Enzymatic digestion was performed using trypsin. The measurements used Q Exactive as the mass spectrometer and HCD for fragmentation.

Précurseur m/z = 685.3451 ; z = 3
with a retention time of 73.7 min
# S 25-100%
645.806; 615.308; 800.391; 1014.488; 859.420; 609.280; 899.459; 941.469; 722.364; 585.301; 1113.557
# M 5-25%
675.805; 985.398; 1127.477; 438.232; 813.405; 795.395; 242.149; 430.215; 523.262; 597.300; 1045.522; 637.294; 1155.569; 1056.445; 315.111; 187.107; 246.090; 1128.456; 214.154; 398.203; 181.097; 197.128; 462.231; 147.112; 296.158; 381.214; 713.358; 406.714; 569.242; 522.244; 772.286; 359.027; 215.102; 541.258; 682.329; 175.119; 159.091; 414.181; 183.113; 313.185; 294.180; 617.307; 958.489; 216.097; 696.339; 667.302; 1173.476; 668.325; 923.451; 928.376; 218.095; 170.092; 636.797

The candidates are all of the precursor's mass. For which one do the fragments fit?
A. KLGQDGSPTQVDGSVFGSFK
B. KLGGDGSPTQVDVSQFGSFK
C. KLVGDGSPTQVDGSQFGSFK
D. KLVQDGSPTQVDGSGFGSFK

Candidate B, KLGGDGSPTQVDVSQFGSFK. Matching the b and y ions to the spectrum gives 5 for A, 14 for B, 7 for C and 5 for D.

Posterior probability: 0.99
Peak assignments: 147.112 -> y1, 187.107 -> int(VS), 215.102 -> int(VD), 216.097 -> int(SQ), 294.180 -> y2, 381.214 -> y3, 398.203 -> b9-H2O++, 438.232 -> y4, 462.231 -> b10-H2O++, 541.258 -> int(PTQVD), 585.301 -> y5, 597.300 -> b7-H2O, 615.308 -> b7, 696.339 -> y6-NH3, 713.358 -> y6, 795.395 -> b9-H2O, 800.391 -> y7, 813.405 -> b9, 899.459 -> y8, 923.451 -> b10-H2O, 941.469 -> b10, 1014.488 -> y9, 1113.557 -> y10, 1155.569 -> b12